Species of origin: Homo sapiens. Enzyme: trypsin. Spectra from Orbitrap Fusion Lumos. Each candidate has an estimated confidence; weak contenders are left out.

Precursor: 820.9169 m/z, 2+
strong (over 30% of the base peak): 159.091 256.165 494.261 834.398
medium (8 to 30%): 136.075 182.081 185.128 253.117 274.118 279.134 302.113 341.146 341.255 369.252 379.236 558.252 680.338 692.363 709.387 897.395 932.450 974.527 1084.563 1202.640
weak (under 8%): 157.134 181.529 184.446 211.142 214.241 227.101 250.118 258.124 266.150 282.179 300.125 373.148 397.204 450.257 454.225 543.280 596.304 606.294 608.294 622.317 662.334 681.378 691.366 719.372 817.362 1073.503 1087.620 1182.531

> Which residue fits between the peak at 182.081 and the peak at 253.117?
The residue mass of alanine (A) is 71.037, which matches the gap of 71.036.

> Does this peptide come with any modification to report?
No, there is none to report.

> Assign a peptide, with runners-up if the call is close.
LAALPENPPAIDWAY (prob. 0.99)

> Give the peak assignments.
136.08 is immonium Y, 157.13 is a2, 159.09 is immonium W, 182.08 is y1, 185.13 is b2, 211.14 is LP internal, 227.10 is PE internal, 253.12 is y2, 256.17 is b3, 258.12 is WA internal, 266.15 is PPA internal, 274.12 is DW-CO internal, 282.18 is ALP internal, 302.11 is DW internal, 341.15 is PEN internal, 341.26 is a4, 369.25 is b4, 373.15 is DWA internal, 379.24 is PPAI internal, 494.26 is PPAID internal, 680.34 is PPAIDW internal, 692.36 is b7-NH3, 709.39 is b7, 932.45 is y8, 974.53 is b10, 1087.62 is b11, 1202.64 is b12

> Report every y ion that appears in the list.
y1, y2 and y8.